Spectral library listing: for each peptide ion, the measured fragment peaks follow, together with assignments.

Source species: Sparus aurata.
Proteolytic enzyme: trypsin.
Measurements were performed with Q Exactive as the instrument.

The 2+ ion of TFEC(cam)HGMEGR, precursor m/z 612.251
86.097 = 42 | 92.652 = 10
92.655 = 14 | 101.071 = 22
102.055 = 17 imm E | 104.053 = 11 imm M
105.066 = 15 | 110.071 = 55 imm H
115.087 = 12 | 120.081 = 21 imm F
129.066 = 11 | 129.102 = 82
130.086 = 24 | 133.043 = 10 imm C(cam)
136.076 = 8 | 143.081 = 9
143.118 = 43 | 145.097 = 27
147.076 = 10 | 147.113 = 53
155.081 = 11 | 155.092 = 9
159.076 = 12 | 171.112 = 72
173.092 = 31 | 175.118 = 30 y1
183.112 = 10 | 185.091 = 10
189.087 = 10 | 195.087 = 18
201.087 = 14 | 221.128 = 100 a2
226.119 = 14 | 232.140 = 29 y2
240.133 = 19 | 242.149 = 13
249.123 = 36 b2 | 258.144 = 13
266.124 = 15 | 332.192 = 11
343.655 = 14 y6++ | 357.249 = 38
423.670 = 15 y7++ | 463.250 = 10
479.186 = 23 y8-H2O++ | 488.192 = 11 y8++
492.220 = 9 y4 | 527.330 = 19
549.243 = 54 y5 | 561.726 = 16 y9++
579.798 = 8 | 663.364 = 11
686.301 = 29 y6 | 743.354 = 12
751.404 = 8 | 752.473 = 12
761.380 = 9 | 846.332 = 15 y7
869.434 = 10 | 893.455 = 10
968.540 = 10 | 975.371 = 21 y8
981.488 = 10 | 1051.523 = 16
How sure: near certain

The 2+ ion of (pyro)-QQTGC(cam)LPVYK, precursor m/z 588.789
81.607 = 13 | 84.045 = 18 a1
84.081 = 19 imm K-NH3 | 86.097 = 41 imm L/I
87.029 = 16 | 90.081 = 15
92.168 = 15 | 92.654 = 100
95.710 = 14 | 105.350 = 14
107.348 = 15 | 110.071 = 18
110.498 = 16 | 119.869 = 14
120.080 = 16 | 129.066 = 30
129.102 = 36 y1-H2O | 130.086 = 21 y1-NH3
136.075 = 23 imm Y | 147.112 = 33 y1
197.128 = 23 | 227.464 = 15
240.097 = 24 b2 | 282.879 = 18
310.175 = 53 y2 | 341.144 = 21 b3
378.940 = 16 | 380.155 = 28 b4-H2O
397.181 = 20 | 398.166 = 16 b4
399.022 = 16 | 415.194 = 18
441.997 = 18 | 506.296 = 76 y4
651.984 = 17 | 785.782 = 23
1137.180 = 20
How sure: near certain

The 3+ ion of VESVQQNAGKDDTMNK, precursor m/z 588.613
129.102 = 32 y1-H2O | 130.086 = 7 y1-NH3
146.092 = 6 | 147.113 = 14 y1
159.113 = 30 internal SV-CO | 183.113 = 9
187.108 = 13 internal SV | 199.071 = 6
201.123 = 100 a2 | 213.087 = 4
226.119 = 12 | 228.134 = 9 internal VQ
229.118 = 56 b2 | 240.098 = 9
244.129 = 7 y2-NH3 | 244.165 = 5
252.134 = 4 | 257.124 = 9 internal QQ
261.156 = 27 y2 | 280.129 = 4
282.891 = 3 | 298.140 = 17 b3-H2O
315.166 = 12 internal SVQ | 316.151 = 9 b3
354.141 = 9 | 371.167 = 4 internal QQN
392.196 = 7 y3 | 425.177 = 4
426.199 = 4 y7++ | 443.226 = 3 internal SVQQ
479.575 = 8 | 493.244 = 14 y4
547.252 = 4 y10++ | 602.274 = 5 y11-H2O++
602.767 = 11 y11-NH3++ | 608.272 = 9 y5
611.280 = 8 y11++ | 649.280 = 3
657.789 = 13 | 666.303 = 15 y12-H2O++
666.798 = 26 y12-NH3++ | 670.332 = 9
675.309 = 16 y12++ | 718.859 = 14
723.296 = 12 y6 | 724.843 = 9 y13++
759.352 = 4 y14-H2O++ | 759.848 = 12 y14-NH3++
768.359 = 42 y14++ | 815.367 = 4
823.875 = 7 y15-H2O++ | 824.378 = 8 y15-H2O++ iso1
832.883 = 11 y15++ | 851.393 = 4 y7
908.413 = 24 y8 | 979.451 = 17 y9
1043.481 = 3 | 1076.468 = 7 y10-NH3
1093.494 = 18 y10 | 1187.499 = 4
1204.529 = 12 y11-NH3 | 1221.552 = 9 y11
1332.590 = 4 y12-NH3 | 1768.117 = 4
How sure: near certain